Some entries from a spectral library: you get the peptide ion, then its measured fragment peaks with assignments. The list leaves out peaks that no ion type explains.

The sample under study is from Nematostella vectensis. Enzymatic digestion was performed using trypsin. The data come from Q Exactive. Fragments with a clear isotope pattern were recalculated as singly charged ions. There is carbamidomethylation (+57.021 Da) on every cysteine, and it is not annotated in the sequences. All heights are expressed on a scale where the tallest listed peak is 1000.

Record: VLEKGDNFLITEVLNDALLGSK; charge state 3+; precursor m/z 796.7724
185.165 118 = a(2)
203.102 84 = int(TE-CO)
213.087 96 = int(TE-H2O)
213.160 124 = b(2)
231.098 307 = int(TE)
291.166 396 = y(3)
301.115 272 = int(NDA)
330.166 124 = int(TEV)
404.250 349 = y(4)
414.198 107 = int(LNDA)
517.334 145 = y(5)
588.371 223 = y(6)
671.350 170 = b(12)-H2O++
703.399 267 = y(7)
756.386 193 = b(7)
817.441 944 = y(8)
875.461 210 = a(8)
886.435 158 = b(8)-NH3
903.456 982 = b(8)
930.525 983 = y(9)
988.544 130 = a(9)
999.510 226 = b(9)-NH3
1016.539 1000 = b(9)
1029.593 542 = y(10)
1129.626 403 = b(10)
1158.638 238 = y(11)
1212.662 418 = b(11)-H2O
1230.671 195 = b(11)
1259.684 517 = y(12)
1359.708 109 = b(12)
1372.769 123 = y(13)
P(correct): 0.99

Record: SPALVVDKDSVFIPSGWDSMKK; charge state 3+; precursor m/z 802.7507
185.092 42 = b(2)
185.129 18 = int(AL)
256.129 77 = b(3)
341.219 34 = a(4)
369.213 68 = b(4)
440.286 17 = a(5)
468.282 89 = b(5)
493.277 29 = y(4)
543.221 26 = int(PSGWD)
567.351 38 = b(6)
608.312 17 = y(5)
629.835 16 = b(12)++
851.402 50 = y(7)
925.492 35 = b(9)
938.436 75 = y(8)
1012.531 35 = b(10)
1017.477 42 = y(9)-H2O
1035.492 1000 = y(9)
1083.603 24 = a(11)
1093.581 28 = b(11)-H2O
1111.601 120 = b(11)
1148.572 24 = y(10)
1230.672 49 = a(12)
1258.665 154 = b(12)
1295.644 26 = y(11)
1371.753 21 = b(13)
1938.954 34 = y(17)
P(correct): 0.99

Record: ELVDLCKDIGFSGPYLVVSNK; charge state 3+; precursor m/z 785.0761
120.081 1000 = imm F
129.102 748 = y(1)-H2O
130.086 128 = y(1)-NH3
133.043 116 = imm C(cam)
136.076 429 = imm Y
147.113 183 = y(1)
215.139 505 = a(2)
225.124 102 = b(2)-H2O
243.134 253 = b(2)
348.191 242 = y(3)
439.218 103 = b(4)-H2O
447.256 276 = y(4)
546.328 201 = y(5)
659.410 135 = y(6)
730.347 108 = b(6)
892.445 159 = y(16)++
919.524 284 = y(8)
955.465 132 = b(8)-H2O
973.477 105 = b(8)
976.545 176 = y(9)
1063.574 145 = y(10)
1068.526 144 = b(9)-H2O
1267.665 151 = y(12)
P(correct): 0.99

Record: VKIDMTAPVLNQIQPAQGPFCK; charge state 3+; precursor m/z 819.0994
169.097 32 = int(AP)
169.133 14 = int(PV-CO)
197.128 34 = int(PV)
228.134 19 = int(LN)
228.170 34 = b(2)
242.150 19 = int(QI)
243.109 60 = int(NQ)
297.155 18 = int(QPA)
307.144 43 = y(2)
356.194 56 = int(LNQ)
551.264 61 = y(4)
552.315 17 = int(PVLNQ)
608.287 187 = y(5)
647.341 17 = b(12)-NH3++
688.364 32 = b(6)
719.319 55 = y(6)-NH3
736.341 54 = y(6)
741.402 17 = b(7)-H2O
759.409 148 = b(7)
807.383 70 = y(7)
904.433 1000 = y(8)
955.528 173 = b(9)
1015.470 360 = y(9)-NH3
1032.495 134 = y(9)
1068.608 93 = b(10)
1145.577 114 = y(10)
1182.646 59 = b(11)
1310.713 163 = b(12)
P(correct): 0.99

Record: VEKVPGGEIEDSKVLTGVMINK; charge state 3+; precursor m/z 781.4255
201.124 56 = a(2)
229.118 34 = b(2)
240.134 34 = int(EK-H2O)
244.130 23 = y(2)-NH3
258.144 21 = int(EK)
261.156 62 = y(2)
272.160 55 = int(LTG)
339.202 11 = b(3)-H2O
341.144 31 = int(PGGE)
357.213 97 = b(3)
374.238 26 = y(3)
428.286 25 = a(4)
438.270 67 = b(4)-H2O
454.230 10 = int(PGGEI)
456.282 274 = b(4)
460.203 21 = int(EDSK)
505.278 38 = y(4)
661.369 20 = y(6)
762.411 51 = y(7)
875.502 69 = y(8)
895.458 23 = y(17)++
974.566 42 = y(9)
1189.692 21 = y(11)
1304.720 57 = y(12)
1433.757 20 = y(13)
1732.906 18 = y(16)
1868.966 36 = y(18)-H2O
1886.985 1000 = y(18)
1986.043 150 = y(19)
2114.146 26 = y(20)
2342.245 214 = p
P(correct): 0.99

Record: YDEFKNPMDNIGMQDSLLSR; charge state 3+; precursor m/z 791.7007
171.113 57 = int(IG)
175.120 56 = y(1)
199.181 197 = int(LL-CO)
201.124 53 = int(SL)
227.175 164 = int(LL)
251.103 77 = a(2)
262.151 70 = y(2)
279.098 155 = b(2)
344.128 42 = int(PMD)
375.236 63 = y(3)
408.141 80 = b(3)
458.171 53 = int(NPMD)
555.210 42 = b(4)
575.350 209 = y(5)
690.378 246 = y(6)
797.340 140 = b(6)
800.423 45 = y(7)-H2O
801.401 81 = y(7)-NH3
818.438 189 = y(7)
949.474 169 = y(8)
989.466 42 = y(9)-NH3
1006.498 1000 = y(9)
1119.576 56 = y(10)
1233.617 46 = y(11)
1237.488 43 = b(10)-NH3
1254.510 141 = b(10)
1348.642 34 = y(12)
1367.594 59 = b(11)
P(correct): 0.99